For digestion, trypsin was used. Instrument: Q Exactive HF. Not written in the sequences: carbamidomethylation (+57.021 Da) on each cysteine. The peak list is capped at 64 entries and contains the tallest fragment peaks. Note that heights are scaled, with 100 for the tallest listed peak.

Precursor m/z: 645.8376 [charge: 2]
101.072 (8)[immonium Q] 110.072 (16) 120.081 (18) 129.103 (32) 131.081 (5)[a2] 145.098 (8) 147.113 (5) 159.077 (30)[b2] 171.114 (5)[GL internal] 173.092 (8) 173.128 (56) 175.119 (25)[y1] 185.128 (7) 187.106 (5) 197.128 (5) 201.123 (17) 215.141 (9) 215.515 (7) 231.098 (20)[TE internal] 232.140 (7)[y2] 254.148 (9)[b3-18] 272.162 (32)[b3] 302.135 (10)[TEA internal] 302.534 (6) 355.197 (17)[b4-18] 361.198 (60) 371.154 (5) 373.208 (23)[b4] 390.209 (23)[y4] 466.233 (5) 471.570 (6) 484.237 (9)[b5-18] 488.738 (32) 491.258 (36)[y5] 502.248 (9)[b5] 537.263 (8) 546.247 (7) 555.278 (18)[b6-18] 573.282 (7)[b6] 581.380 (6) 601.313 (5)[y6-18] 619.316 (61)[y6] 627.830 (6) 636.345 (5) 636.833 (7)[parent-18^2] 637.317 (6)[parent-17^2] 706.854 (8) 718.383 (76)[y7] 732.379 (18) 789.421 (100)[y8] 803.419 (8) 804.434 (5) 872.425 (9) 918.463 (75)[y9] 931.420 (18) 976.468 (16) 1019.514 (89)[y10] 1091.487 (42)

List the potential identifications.
TGLTEAVQTGTGR, probability 99%

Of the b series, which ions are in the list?
b2, b3, b4, b5 and b6.